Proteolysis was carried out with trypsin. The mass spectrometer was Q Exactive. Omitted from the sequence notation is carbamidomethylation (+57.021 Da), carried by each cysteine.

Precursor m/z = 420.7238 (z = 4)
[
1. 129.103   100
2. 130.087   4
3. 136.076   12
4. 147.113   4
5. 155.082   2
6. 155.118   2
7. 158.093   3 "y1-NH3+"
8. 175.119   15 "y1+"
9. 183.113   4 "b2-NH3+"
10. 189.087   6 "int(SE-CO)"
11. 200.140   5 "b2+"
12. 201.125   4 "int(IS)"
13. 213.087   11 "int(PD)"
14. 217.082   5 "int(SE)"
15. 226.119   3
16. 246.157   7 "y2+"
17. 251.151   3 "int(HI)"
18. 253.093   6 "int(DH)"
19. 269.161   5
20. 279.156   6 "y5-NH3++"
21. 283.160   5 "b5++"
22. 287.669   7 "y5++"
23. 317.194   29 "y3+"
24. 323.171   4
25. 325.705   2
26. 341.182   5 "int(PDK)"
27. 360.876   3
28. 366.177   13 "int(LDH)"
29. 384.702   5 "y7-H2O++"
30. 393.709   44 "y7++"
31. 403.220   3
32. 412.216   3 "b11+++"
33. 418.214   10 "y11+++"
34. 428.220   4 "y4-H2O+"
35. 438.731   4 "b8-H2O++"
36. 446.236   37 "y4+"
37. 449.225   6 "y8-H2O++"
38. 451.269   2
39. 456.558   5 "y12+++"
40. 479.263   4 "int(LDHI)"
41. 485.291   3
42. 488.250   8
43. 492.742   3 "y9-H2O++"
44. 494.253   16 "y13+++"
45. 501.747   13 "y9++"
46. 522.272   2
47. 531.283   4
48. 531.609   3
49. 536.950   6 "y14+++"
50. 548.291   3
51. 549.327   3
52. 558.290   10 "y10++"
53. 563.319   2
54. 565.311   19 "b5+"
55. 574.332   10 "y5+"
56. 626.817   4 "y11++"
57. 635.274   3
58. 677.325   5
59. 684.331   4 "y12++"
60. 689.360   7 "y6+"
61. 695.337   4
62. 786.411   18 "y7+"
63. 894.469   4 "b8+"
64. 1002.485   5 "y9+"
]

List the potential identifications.
AKLDHISEPDKEAAR (firm)

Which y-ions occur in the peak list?
y1, y2, y3, y4, y5, y6, y7, y9, y10, y11, y12, y13 and y14.

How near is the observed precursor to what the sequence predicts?
The calculated m/z comes out at 420.7232, for an error of +1.3 ppm.